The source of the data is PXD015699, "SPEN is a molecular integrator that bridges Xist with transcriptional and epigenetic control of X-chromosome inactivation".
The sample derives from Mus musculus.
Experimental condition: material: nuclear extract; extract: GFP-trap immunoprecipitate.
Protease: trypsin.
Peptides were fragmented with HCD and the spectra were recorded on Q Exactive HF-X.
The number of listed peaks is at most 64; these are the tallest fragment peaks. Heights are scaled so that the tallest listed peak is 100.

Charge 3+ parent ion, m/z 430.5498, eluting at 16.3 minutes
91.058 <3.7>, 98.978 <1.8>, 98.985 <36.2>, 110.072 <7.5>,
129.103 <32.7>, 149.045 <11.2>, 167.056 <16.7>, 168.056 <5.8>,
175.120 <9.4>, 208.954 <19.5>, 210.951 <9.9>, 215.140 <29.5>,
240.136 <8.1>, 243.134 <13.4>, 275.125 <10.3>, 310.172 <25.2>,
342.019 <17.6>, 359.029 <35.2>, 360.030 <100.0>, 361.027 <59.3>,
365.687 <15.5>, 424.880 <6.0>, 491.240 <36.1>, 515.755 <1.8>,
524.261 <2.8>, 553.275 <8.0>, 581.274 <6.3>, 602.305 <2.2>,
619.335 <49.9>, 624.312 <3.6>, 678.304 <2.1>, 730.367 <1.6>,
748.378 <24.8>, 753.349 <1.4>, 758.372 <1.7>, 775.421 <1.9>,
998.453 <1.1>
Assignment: KDRHEASGFSR (probable)
Formula: C53H84N20O18; Theoretical neutral mass: 1288.6272 Da; Backbone bonds with an ion: 5 of 10; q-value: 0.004; Observed mass: 1288.628 Da
Matched peaks:
* 175.12 = y1
* 553.28 = y5
* 110.07 = imm. H
* 581.27 = y10++
* 424.88 = prec-NH3+++
* 624.31 = y6
* 753.35 = y7